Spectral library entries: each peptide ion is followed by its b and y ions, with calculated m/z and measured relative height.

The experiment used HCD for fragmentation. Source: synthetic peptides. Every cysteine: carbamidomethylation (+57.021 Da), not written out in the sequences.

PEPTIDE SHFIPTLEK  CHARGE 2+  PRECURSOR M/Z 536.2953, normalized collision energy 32
147.113 16 y1 / 225.098 100 b2 / 276.155 11 y2 /
372.167 57 b3 / 389.239 8 y3 / 485.251 20 b4 /
490.287 4 y4 / 492.779 22 y8(2+) / 587.340 70 y5 /
683.351 6 b6 / 700.424 24 y6 / 796.435 3 b7 /
847.492 48 y7 / 925.478 2 b8

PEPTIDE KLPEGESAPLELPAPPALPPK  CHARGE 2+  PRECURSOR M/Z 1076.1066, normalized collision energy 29
147.113 4 y1 / 244.166 12 y2 / 341.218 100 y3 /
454.302 5 y4 / 468.282 3 b4 / 622.392 2 y6 /
632.843 1 b12(2+) / 654.346 4 b6 / 716.888 3 b14(2+) /
719.445 27 y7 / 741.378 2 b7 / 765.414 3 b15(2+) /
812.415 19 b8 / 849.459 2 b17(2+) / 887.535 26 y9 /
906.001 3 b18(2+) / 955.517 36 y19(2+) / 1000.619 12 y10 /
1012.059 4 y20(2+) / 1022.552 1 b10 / 1129.662 5 y11 /
1151.594 9 b11 / 1264.678 18 b12 / 1339.798 40 y13 /
1410.836 4 y14 / 1432.768 23 b14 / 1497.868 5 y15 /
1683.932 3 y17 / 1697.911 4 b17 / 1810.995 24 b18 /
1910.027 1 y19

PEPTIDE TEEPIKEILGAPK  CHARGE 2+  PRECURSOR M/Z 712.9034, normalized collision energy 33
147.113 11 y1 / 231.098 65 b2 / 244.166 100 y2 /
315.203 7 y3 / 360.140 18 b3 / 372.224 17 y4 /
428.269 6 y8(2+) / 457.193 6 b4 / 484.811 3 y9(2+) /
485.308 13 y5 / 533.337 68 y10(2+) / 570.277 3 b5 /
597.858 25 y11(2+) / 662.380 6 y12(2+) / 727.435 18 y7 /
827.415 5 b7 / 855.530 26 y8 / 940.499 5 b8 /
968.614 8 y9 / 1053.583 3 b9 / 1065.667 40 y10 /
1110.604 3 b10 / 1181.641 12 b11 / 1194.709 9 y11

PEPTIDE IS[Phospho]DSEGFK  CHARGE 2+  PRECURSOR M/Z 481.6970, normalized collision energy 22
147.113 53 y1 / 281.090 20 b2 / 294.181 3 y2 /
351.203 18 y3 / 396.117 2 b3 / 480.245 5 y4 /
567.277 22 y5 / 682.304 43 y6 / 849.303 100 y7

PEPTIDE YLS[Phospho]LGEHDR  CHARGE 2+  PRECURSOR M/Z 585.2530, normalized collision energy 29
175.119 33 y1 / 277.155 31 b2 / 290.146 12 y2 /
307.138 6 y5(2+) / 363.680 5 y6(2+) / 427.205 21 y3 /
444.153 12 b3 / 447.179 12 y7(2+) / 503.721 4 y8(2+) /
556.247 15 y4 / 613.269 100 y5 / 614.259 19 b5 /
726.353 44 y6 / 893.351 36 y7

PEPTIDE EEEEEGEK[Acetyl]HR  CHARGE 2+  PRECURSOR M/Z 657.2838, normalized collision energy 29
259.092 59 b2 / 312.178 23 y2 / 388.135 16 b3 /
463.720 18 y7(2+) / 482.283 20 y3 / 528.241 52 y8(2+) /
592.763 13 y9(2+) / 668.347 100 y5 / 797.390 62 y6 /
926.433 22 y7 / 1055.475 26 y8

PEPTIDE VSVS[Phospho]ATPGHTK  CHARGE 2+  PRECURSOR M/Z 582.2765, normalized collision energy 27
147.113 13 y1 / 187.108 27 b2 / 248.160 16 y2 /
442.241 10 y4 / 489.226 19 y9(2+) / 532.742 46 y10(2+) /
539.294 100 y5 / 625.259 5 b6 / 640.341 35 y6 /
711.378 17 y7 / 878.377 35 y8 / 977.445 6 y9 /
1064.477 6 y10

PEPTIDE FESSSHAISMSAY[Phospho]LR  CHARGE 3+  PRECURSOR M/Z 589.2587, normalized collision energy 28
175.119 7 y1 / 277.118 29 b2 / 338.140 3 b6(2+) /
345.155 7 y5(2+) / 373.659 4 b7(2+) / 410.675 2 y6(2+) /
531.233 13 y3 / 602.270 15 y4 / 614.781 7 y10(2+) /
658.297 7 y11(2+) / 689.302 44 y5 / 745.329 100 y13(2+) /
746.310 14 b7 / 809.850 26 y14(2+) / 820.342 15 y6 /
859.394 2 b8 / 907.374 51 y7 / 946.427 9 b9 /
1020.458 22 y8 / 1091.495 15 y9